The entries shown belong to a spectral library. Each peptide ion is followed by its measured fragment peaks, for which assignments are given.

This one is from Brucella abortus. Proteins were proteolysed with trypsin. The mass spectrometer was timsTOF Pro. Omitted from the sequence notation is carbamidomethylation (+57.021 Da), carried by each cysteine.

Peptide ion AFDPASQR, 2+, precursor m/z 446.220
232.0265 5
268.1699 4
271.1056 4
286.1524 7 y_2-NH3
288.1999 7
289.1308 4
316.0982 7
330.1708 5
355.1741 5
371.1490 5
373.1805 5 y_3-NH3
384.1906 6 int. PASQ
390.2138 3 y_3
402.6803 10
406.2249 6
411.0778 8
416.1824 5
424.1315 5
427.1928 4
427.2124 5
427.9951 5
431.1984 6 b_4
456.2030 6
458.2686 5
462.2365 2
462.2518 10
486.1871 7
489.2646 5
504.2181 9
520.2343 4
533.2706 6
537.2860 8
558.2772 8
558.3030 100 y_5
565.2582 3
571.2527 5 b_6-H2O
576.3204 3
589.2374 5
594.2606 7
596.2503 7
606.2799 3
639.5510 4
644.3173 7
661.3794 4
673.3268 24 y_6
675.3393 7
683.3215 4
684.4272 1
701.3210 3
737.3303 10
831.3784 3
Confidence: 0.99

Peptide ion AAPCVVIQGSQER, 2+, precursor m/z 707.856
258.0907 1 int. PC
266.1529 3
357.1632 11
358.1377 1
359.1679 4
373.1747 2
385.6165 3
400.1675 1 b_4
409.6502 2
452.6079 1
456.2275 8 int. PCVV
459.7273 1
470.2444 1
484.2023 1
499.2319 2 b_5
503.6493 1
516.7474 2
520.2522 1
554.8215 1
562.2502 1
566.8179 2
569.3151 3 int. PCVVI
569.3202 1
574.2352 1
576.2496 2
576.2770 11 y_5
577.2672 3
588.7954 2
593.2611 2
598.2905 1
598.3049 4 b_6
611.2574 2
615.8035 1
628.3125 3 y_11-NH3²⁺
628.8347 2
637.8519 3
640.3514 1
649.3434 2
649.7712 1
672.3412 3 y_12²⁺
684.3650 1
684.4023 1
687.3085 3 y_6-NH3
687.8367 2
690.3142 1
697.3761 3 int. PCVVIQ
700.7884 1
704.3327 11 y_6
704.5999 1
709.8218 1
709.8460 4
710.0327 1
711.3794 1 b_7
755.3950 1
817.4125 17 y_7
883.3878 1
886.4921 1
902.4761 1
916.4898 11 y_8
1015.5509 12 y_9
1029.4435 2
1272.6399 100 y_11
1272.6490 3
1415.6609 4
Confidence: 0.99